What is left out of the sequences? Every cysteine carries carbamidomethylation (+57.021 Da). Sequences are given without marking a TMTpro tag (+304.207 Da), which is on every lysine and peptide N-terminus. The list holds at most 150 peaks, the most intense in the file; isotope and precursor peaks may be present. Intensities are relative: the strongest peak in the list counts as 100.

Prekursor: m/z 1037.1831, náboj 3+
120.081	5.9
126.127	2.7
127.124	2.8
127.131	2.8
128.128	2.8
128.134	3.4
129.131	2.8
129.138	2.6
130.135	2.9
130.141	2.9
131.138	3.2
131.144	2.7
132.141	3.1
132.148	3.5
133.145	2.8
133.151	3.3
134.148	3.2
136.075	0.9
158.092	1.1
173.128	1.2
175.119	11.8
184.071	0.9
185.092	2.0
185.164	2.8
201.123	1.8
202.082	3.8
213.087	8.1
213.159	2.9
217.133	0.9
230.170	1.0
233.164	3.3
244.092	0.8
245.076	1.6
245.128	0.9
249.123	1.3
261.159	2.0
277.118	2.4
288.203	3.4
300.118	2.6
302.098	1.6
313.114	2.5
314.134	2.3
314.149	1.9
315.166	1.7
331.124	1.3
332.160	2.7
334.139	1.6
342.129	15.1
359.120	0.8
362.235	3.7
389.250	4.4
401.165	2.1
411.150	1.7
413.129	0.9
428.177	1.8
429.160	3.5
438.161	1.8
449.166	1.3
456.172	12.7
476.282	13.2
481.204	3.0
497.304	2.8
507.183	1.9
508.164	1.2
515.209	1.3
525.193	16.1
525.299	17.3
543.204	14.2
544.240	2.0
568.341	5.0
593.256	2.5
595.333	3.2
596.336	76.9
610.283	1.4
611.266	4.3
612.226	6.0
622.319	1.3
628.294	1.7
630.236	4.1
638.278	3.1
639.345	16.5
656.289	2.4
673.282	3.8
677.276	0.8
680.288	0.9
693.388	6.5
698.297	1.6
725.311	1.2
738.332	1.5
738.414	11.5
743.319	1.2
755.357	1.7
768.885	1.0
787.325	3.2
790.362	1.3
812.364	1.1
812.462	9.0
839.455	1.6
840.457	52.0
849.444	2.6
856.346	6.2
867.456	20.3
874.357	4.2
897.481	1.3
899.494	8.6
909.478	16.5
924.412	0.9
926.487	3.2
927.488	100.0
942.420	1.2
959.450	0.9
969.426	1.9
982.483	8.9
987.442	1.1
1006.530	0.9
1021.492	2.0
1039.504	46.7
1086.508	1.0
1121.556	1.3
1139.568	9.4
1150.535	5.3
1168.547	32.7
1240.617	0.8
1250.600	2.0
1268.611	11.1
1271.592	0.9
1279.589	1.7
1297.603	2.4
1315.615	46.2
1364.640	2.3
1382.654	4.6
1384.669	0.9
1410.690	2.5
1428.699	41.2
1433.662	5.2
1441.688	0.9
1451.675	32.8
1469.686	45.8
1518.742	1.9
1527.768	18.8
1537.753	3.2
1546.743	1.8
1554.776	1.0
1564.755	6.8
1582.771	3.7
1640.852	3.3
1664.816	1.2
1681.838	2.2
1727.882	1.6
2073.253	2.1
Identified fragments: y(1) at 175.119, y(2) at 288.203, y(3) at 389.250, y(4) at 476.282, y(5) at 639.345, y(6) at 738.414, y(7) at 867.456, y(8) at 982.483, y(9) at 1039.504, y(10) at 1168.547, y(11) at 1315.615, y(12) at 1428.699, y(13) at 1527.768, y(14) at 1640.852, y(15) at 1727.882, b(1) at 362.235, b(2) at 525.299, b(3) at 596.336, b(4) at 693.388, b(5) at 840.457, b(6) at 927.488, b(8) at 1139.568, b(9) at 1268.611, b(10) at 1382.654, b(11) at 1469.686, b(12) at 1582.771, b(13) at 1681.838, y(1)-NH3 at 158.092, y(5)-NH3 at 622.319, y(7)-H2O at 849.444, y(9)-H2O at 1021.492, y(10)-H2O at 1150.535, y(11)-H2O at 1297.603, y(12)-H2O at 1410.690, b(6)-H2O at 909.478, b(7)-H2O at 1006.530, b(8)-H2O at 1121.556, b(9)-H2O at 1250.600, b(10)-H2O at 1364.640, b(11)-H2O at 1451.675, b(12)-H2O at 1564.755, b(13)-NH3 at 1664.816, a(2) at 497.304, a(3) at 568.341, a(5) at 812.462, a(6) at 899.494, a(9) at 1240.617, a(11) at 1441.688, a(12) at 1554.776, int SL-CO at 173.128, int NS-H2O at 184.071, int SP at 185.092, int LV-CO at 185.164, int SL at 201.123, int NS at 202.082, int PD at 213.087, int LV at 213.159, int PF-CO at 217.133, int LF-CO at 233.164, int EN at 244.092, int DE at 245.076, int PF at 245.128, int FE-CO at 249.123, int LF at 261.159, int FE at 277.118, int SPD at 300.118, int EGD at 302.098, int ENS-H2O at 313.114, int NSL at 315.166, int ENS at 331.124, int YAP at 332.160, int FEG at 334.139, int PDE at 342.129, int DEN at 359.120, int GDEV at 401.165, int SPDE at 429.160, int FEGD at 449.166, int PDEN at 456.172, int PDENS at 543.204, int PFSPD at 544.240, int PDENSL at 656.289, int PFSPDE at 673.282, F immonium at 120.081, Y immonium at 136.075, tag reporter at 126.127, tag reporter at 127.124, tag reporter at 127.131, tag reporter at 128.128, tag reporter at 128.134, tag reporter at 129.131, tag reporter at 129.138, tag reporter at 130.135, tag reporter at 130.141, tag reporter at 131.138, tag reporter at 131.144, tag reporter at 132.141, tag reporter at 132.148, tag reporter at 133.145, tag reporter at 133.151, tag reporter at 134.148
Proposed sequence: GYAPFSPDENSLVLFEGDEVYSTIR
ID confidence: confident, 99%
Other contenders: none
Modified residues: only the fixed ones | Monoisotopic mass: 3108.5253 Da | Precursor mass error: +0.7 ppm | Bond coverage: 23 of 24 | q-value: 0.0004 | Source protein: Semaphorin-7A (Sema7a, A6J4Y5) | Organism: Rattus norvegicus | Neutral mass: 3108.527 Da | Residues whose order the peaks leave open: P7-D8

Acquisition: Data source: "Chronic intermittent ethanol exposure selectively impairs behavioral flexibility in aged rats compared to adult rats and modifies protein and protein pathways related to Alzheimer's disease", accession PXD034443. The specimen is from Rattus norvegicus. Sample details: material: hippocampus; time: young adult (8 weeks old at start); tmt mix: ethanol gavage and water gavage rats; fraction: 19. Protease: trypsin. The data come from Q Exactive HF.